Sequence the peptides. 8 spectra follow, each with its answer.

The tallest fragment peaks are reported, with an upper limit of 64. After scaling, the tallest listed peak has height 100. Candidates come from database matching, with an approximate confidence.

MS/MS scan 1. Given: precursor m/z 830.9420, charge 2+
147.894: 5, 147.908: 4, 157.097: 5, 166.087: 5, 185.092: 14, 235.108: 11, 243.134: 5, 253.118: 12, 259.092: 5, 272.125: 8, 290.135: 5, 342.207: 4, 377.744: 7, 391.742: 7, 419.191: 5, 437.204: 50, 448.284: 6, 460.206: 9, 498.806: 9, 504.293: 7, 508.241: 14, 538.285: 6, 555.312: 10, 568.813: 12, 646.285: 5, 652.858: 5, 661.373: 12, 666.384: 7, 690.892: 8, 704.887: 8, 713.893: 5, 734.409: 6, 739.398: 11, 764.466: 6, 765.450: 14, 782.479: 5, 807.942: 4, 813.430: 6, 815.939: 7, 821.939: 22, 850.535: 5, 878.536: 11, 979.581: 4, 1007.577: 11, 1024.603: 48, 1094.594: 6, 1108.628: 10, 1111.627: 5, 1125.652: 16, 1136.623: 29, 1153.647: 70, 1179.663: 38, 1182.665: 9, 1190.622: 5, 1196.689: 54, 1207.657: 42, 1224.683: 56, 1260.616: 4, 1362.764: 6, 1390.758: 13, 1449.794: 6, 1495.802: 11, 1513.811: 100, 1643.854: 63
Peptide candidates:
1. RRNQKVIEEAPSSF: 99%
Order taken from the database: R1-Q4, K5-V6
Fragment matches: 166.087 y1 +F, 253.118 y2 +S, 437.204 y4 +PS, 508.241 y5 +A, 555.312 b4, 782.479 b6 +KV, 448.284 b7++ +I, 1024.603 b8 +E, 1153.647 b9 +E, 1224.683 b10 +A, 661.373 b11++ +P, 704.887 b12++ +S, 1495.802 b13 +S, 235.108 y2-H2O, 419.191 y4-H2O, 538.285 b4-NH3, 666.384 b5-NH3, 764.466 b6-H2O, 765.450 b6-NH3, 878.536 b7-NH3, 1007.577 b8-NH3, 504.293 b8-NH3++, 1136.623 b9-NH3, 568.813 b9-NH3++, 1207.657 b10-NH3, 652.858 b11-NH3++, 1390.758 b12-H2O, 739.398 b13-H2O++, 1125.652 a9, 1196.689 a10, 821.939 precursor-H2O++, 157.097 internal PS-CO, 185.092 internal PS, 243.134 internal IE, 259.092 internal EE, 272.125 internal PSS

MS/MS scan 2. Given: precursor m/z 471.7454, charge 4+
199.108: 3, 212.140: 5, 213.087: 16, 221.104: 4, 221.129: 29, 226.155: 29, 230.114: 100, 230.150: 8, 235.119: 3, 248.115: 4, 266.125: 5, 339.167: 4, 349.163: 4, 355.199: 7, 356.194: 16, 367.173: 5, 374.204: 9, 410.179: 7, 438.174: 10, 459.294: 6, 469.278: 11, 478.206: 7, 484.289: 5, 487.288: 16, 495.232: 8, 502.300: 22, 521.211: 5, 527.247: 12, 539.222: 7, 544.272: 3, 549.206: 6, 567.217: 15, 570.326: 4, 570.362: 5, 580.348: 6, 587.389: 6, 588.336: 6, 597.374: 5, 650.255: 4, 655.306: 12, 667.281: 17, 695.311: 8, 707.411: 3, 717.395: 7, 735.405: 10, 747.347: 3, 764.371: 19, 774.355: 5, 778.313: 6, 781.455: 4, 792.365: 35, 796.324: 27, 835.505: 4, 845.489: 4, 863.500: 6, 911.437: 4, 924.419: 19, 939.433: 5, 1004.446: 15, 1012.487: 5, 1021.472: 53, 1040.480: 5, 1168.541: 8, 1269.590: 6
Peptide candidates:
1. KSGTKITFPKEGDQHPN: 99%
Order taken from the database: K1-T4, G12-D13, P16-N17
Fragment matches: 230.114 y2 +PN, 367.173 y3 +H, 495.232 y4 +Q, 667.281 y6 +GD, 796.324 y7 +E, 924.419 y8 +K, 1021.472 y9 +P, 1168.541 y10 +F, 1269.590 y11 +T, 374.204 b4, 502.300 b5 +K, 863.500 b8 +ITF, 213.087 y2-NH3, 349.163 y3-H2O, 478.206 y4-NH3, 650.255 y6-NH3, 778.313 y7-H2O, 1004.446 y9-NH3, 199.108 b2-NH3, 356.194 b4-H2O, 484.289 b5-H2O, 597.374 b6-H2O, 845.489 b8-H2O, 835.505 a8, 212.140 internal TK-H2O, 226.155 internal PK, 230.150 internal TK, 235.119 internal HP, 266.125 internal QH, 355.199 internal PKE, 438.174 internal GDQH, 527.247 internal PKEGD, 655.306 internal PKEGDQ

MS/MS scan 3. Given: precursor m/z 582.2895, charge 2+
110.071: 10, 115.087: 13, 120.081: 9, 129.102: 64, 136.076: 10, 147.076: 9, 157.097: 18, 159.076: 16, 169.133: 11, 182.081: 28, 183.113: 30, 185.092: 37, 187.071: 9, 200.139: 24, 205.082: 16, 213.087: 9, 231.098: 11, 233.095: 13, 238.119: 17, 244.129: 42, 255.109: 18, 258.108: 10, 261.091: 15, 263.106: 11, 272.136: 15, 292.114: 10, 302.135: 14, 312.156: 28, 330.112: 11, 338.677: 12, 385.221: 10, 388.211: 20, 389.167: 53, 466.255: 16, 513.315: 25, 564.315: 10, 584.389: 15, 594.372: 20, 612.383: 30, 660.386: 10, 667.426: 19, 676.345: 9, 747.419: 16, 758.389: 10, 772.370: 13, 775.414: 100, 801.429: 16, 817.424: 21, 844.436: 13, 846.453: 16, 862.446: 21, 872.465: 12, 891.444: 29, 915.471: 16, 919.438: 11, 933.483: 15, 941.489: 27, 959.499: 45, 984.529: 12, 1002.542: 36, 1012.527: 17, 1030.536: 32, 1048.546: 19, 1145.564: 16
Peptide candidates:
1. DRLKVM[+31.9898]PSAD: 90%
Order taken from the database: none
Fragment matches: 205.082 y2 +AD, 292.114 y3 +S, 389.167 y4 +P, 1048.546 y9, 272.136 b2 +DR, 385.221 b3 +L, 513.315 b4 +K, 612.383 b5 +V, 775.414 b6 +M[+31.9898], 388.211 b6++, 872.465 b7 +P, 959.499 b8 +S, 1030.536 b9 +A, 187.071 y2-H2O, 255.109 b2-NH3, 594.372 b5-H2O, 758.389 b6-NH3, 941.489 b8-H2O, 1012.527 b9-H2O, 584.389 a5, 747.419 a6, 1002.542 a9

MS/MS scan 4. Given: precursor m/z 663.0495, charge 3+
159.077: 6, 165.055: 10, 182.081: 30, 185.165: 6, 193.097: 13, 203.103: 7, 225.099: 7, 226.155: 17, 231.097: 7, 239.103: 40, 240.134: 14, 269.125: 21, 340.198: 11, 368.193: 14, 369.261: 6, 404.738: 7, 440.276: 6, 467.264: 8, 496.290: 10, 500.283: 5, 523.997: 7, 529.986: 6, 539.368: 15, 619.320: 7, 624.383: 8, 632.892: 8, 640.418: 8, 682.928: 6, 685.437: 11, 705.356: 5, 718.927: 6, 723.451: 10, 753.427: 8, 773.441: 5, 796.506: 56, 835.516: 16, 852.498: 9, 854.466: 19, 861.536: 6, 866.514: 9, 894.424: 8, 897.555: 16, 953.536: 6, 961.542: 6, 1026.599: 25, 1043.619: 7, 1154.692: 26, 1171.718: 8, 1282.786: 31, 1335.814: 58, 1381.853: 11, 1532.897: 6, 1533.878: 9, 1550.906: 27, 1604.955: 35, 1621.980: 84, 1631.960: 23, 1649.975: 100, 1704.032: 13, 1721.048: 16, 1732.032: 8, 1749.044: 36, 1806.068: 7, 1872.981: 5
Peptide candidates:
1. IVRVAEKTEKKPGNVVGY: 99%
Order taken from the database: I1-R3, V4-A5, E6-K7, P12-G13
Fragment matches: 182.081 y1 +Y, 239.103 y2 +G, 705.356 y7, 961.542 y9 +KK, 369.261 b3 +IVR, 539.368 b5 +VA, 796.506 b7 +EK, 897.555 b8 +T, 1026.599 b9 +E, 1154.692 b10 +K, 1282.786 b11 +K, 718.927 b13++ +PG, 1550.906 b14 +N, 1649.975 b15 +V, 1749.044 b16 +V, 1806.068 b17 +G, 226.155 b4-NH3++, 440.276 b8-H2O++, 632.892 b11-H2O++, 1532.897 b14-H2O, 1533.878 b14-NH3, 1631.960 b15-H2O, 866.514 b16-NH3++, 185.165 a2, 1621.980 a15, 1721.048 a16, 203.103 internal TE-CO, 231.097 internal TE, 269.125 internal PGN, 368.193 internal PGNV, 467.264 internal PGNVV

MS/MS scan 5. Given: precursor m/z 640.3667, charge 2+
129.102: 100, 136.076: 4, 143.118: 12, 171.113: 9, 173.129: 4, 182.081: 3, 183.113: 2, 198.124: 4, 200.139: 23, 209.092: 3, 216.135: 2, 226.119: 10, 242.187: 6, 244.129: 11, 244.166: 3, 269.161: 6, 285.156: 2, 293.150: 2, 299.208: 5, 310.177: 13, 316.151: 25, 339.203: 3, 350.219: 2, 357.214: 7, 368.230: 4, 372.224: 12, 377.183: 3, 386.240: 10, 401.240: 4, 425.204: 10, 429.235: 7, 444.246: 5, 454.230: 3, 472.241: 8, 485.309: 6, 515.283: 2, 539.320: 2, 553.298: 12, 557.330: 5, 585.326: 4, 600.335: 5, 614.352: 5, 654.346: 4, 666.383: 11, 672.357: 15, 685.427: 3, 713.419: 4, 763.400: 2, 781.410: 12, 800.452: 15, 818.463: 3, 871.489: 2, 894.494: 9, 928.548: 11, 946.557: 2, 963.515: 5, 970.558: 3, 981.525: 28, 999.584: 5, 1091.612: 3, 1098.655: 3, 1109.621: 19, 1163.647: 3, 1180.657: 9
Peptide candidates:
1. VAKSIDLKDKY: 99%
Order taken from the database: none
Fragment matches: 182.081 y1 +Y, 310.177 y2 +K, 425.204 y3 +D, 553.298 y4 +K, 666.383 y5 +L, 781.410 y6 +D, 894.494 y7 +I, 981.525 y8 +S, 1109.621 y9 +K, 1180.657 y10 +A, 171.113 b2 +VA, 299.208 b3 +K, 386.240 b4 +S, 614.352 b6 +ID, 970.558 b9 +LKD, 1098.655 b10 +K, 293.150 y2-NH3, 763.400 y6-H2O, 963.515 y8-H2O, 1091.612 y9-H2O, 368.230 b4-H2O, 143.118 a2, 316.151 internal SID, 357.214 internal DLK, 372.224 internal KDK, 429.235 internal SIDL, 444.246 internal KSID, 472.241 internal DLKD, 485.309 internal LKDK, 136.076 immonium Y

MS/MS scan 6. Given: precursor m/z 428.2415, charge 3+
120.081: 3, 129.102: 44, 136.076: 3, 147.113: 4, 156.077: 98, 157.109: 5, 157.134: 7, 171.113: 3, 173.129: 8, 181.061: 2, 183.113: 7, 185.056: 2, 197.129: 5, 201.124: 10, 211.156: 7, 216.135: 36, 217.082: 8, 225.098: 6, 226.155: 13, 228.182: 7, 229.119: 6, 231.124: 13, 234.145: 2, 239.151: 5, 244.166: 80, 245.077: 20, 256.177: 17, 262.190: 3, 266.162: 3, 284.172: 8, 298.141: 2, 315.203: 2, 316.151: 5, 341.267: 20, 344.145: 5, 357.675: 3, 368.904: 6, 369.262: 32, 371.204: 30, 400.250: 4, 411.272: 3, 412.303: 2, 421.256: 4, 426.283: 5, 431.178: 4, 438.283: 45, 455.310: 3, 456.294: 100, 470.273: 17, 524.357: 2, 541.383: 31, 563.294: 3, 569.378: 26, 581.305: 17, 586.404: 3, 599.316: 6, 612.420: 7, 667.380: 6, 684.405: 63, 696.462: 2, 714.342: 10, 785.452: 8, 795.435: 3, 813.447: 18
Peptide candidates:
1. RVISLDEVSKH: 99%
Order taken from the database: R1-V2
Fragment matches: 156.077 y1 +H, 284.172 y2 +K, 371.204 y3 +S, 470.273 y4 +V, 599.316 y5 +E, 714.342 y6 +D, 357.675 y6++, 256.177 b2 +RV, 369.262 b3 +I, 456.294 b4 +S, 569.378 b5 +L, 684.405 b6 +D, 813.447 b7 +E, 266.162 y2-H2O, 581.305 y5-H2O, 239.151 b2-NH3, 120.081 b2-NH3++, 438.283 b4-H2O, 667.380 b6-NH3, 795.435 b7-H2O, 228.182 a2, 341.267 a3, 541.383 a5, 785.452 a7, 173.129 internal IS-CO, 183.113 internal IS-H2O, 201.124 internal IS, 216.135 internal SK, 217.082 internal DE-CO, 229.119 internal LD, 245.077 internal DE, 298.141 internal SLD-H2O, 315.203 internal VSK, 316.151 internal SLD, 344.145 internal DEV, 431.178 internal DEVS

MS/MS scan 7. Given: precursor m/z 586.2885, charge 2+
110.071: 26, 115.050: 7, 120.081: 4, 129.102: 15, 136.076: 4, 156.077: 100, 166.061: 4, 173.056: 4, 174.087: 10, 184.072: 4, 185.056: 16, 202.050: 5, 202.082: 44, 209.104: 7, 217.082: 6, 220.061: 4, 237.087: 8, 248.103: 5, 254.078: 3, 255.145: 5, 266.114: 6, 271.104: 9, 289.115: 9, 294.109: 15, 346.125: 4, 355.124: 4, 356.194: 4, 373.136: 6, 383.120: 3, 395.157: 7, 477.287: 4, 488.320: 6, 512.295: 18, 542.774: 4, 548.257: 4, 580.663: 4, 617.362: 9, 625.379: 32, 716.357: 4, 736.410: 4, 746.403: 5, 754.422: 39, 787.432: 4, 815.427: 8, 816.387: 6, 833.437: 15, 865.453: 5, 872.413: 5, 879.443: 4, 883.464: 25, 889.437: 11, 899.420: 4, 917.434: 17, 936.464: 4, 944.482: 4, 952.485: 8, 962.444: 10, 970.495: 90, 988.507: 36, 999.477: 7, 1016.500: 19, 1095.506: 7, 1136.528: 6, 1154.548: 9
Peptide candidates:
1. SNSEEIRTVH: 99%
Order taken from the database: none
Fragment matches: 156.077 y1 +H, 255.145 y2 +V, 356.194 y3 +T, 512.295 y4 +R, 625.379 y5 +I, 754.422 y6 +E, 883.464 y7 +E, 970.495 y8 +S, 542.774 y9++ +N, 202.082 b2 +SN, 289.115 b3 +S, 816.387 b7, 917.434 b8 +T, 1016.500 b9 +V, 736.410 y6-H2O, 865.453 y7-H2O, 952.485 y8-H2O, 184.072 b2-H2O, 185.056 b2-NH3, 271.104 b3-H2O, 899.420 b8-H2O, 999.477 b9-NH3, 174.087 a2, 889.437 a8, 988.507 a9, 217.082 internal SE, 346.125 internal SEE, 110.071 immonium H

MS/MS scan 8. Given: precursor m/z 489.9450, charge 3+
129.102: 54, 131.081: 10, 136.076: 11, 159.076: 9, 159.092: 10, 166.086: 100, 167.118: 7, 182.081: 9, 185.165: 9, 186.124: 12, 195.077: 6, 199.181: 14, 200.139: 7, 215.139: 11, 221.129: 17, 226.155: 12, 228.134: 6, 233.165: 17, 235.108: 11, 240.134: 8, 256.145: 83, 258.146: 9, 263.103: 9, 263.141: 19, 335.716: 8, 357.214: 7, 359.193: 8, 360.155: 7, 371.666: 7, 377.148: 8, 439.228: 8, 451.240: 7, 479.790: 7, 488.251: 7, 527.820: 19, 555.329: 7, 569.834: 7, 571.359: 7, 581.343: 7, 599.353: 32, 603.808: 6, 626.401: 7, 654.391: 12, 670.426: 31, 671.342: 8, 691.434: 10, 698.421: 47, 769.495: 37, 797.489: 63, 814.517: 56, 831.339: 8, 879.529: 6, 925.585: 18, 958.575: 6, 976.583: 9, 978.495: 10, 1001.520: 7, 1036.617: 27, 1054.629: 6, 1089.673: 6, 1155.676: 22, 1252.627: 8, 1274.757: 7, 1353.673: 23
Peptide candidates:
1. VLRETVVKETFF: 99%
Order taken from the database: V1-T5
Fragment matches: 166.086 y1 +F, 671.342 y5, 599.353 b5, 698.421 b6 +V, 797.489 b7 +V, 925.585 b8 +K, 1054.629 b9 +E, 527.820 b9++, 1155.676 b10 +T, 581.343 b5-H2O, 1036.617 b9-H2O, 569.834 b10-NH3++, 185.165 a2, 571.359 a5, 670.426 a6, 769.495 a7, 357.214 internal VKE, 359.193 internal KET

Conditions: Species: Caenorhabditis elegans. Meiotic nuclei isolated from young adults; anti-HA immunoprecipitation of SYP-4::HA, SDS-PAGE, in-gel trypsin or chymotrypsin digestion; nanoLC C18 (HSS T3) coupled to Orbitrap Fusion Lumos, positive mode, data-dependent MS/MS; Mascot search with phospho (STY). Protein cleavage by chymotrypsin.